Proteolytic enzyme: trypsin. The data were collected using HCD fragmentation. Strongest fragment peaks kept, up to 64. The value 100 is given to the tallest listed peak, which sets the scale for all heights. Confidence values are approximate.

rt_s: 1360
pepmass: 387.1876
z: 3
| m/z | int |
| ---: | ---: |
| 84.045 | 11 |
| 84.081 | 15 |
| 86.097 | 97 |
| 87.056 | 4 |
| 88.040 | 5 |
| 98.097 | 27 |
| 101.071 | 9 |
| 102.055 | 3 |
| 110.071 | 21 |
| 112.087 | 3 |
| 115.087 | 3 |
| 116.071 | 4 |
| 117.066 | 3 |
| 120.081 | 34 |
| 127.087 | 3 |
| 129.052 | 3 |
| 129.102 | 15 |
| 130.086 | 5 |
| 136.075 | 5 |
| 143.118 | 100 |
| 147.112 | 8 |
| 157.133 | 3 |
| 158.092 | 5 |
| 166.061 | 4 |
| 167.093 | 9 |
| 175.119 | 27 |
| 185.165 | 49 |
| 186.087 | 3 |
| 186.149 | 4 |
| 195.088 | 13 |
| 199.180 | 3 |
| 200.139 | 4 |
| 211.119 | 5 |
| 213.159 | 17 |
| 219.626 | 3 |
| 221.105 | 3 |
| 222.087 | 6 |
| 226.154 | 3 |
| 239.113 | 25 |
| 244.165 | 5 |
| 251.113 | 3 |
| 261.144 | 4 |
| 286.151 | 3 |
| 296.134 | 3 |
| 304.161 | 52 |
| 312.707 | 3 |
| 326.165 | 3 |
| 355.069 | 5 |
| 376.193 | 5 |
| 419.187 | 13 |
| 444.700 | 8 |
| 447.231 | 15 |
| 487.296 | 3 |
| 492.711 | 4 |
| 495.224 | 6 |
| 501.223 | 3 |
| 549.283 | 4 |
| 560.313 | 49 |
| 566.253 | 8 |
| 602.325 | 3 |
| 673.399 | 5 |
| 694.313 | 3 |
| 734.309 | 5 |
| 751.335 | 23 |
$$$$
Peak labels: 175.119 (y1 +R), 304.161 (y2 +E), 419.187 (y3 +D), 566.253 (y4 +F), 694.313 (y5 +Q), 751.335 (y6 +G), 444.700 (y7^2 +H), 495.224 (y8^2 +T), 158.092 (y1-17), 286.151 (y2-18), 734.309 (y6-17), 143.118 (a1), 244.165 (a2), 167.093 (internal-HG-28), 186.087 (internal-GQ), 195.088 (internal-HG), 211.119 (internal-TH-28), 239.113 (internal-TH), 296.134 (internal-THG), 84.045 (E-18 immonium), 86.097 (L/I immonium), 88.040 (D immonium), 101.071 (Q immonium), 102.055 (E immonium), 110.071 (H immonium), 112.087 (R-17 immonium), 120.081 (F immonium)
Peptide matches:
* [Carbamidomethyl]-ITHGQFDER, probability 85%
Elemental formula: C49H74N16O17; Calculated monoisotopic mass: 1158.5418 Da; Backbone bonds with an ion: 8 of 8; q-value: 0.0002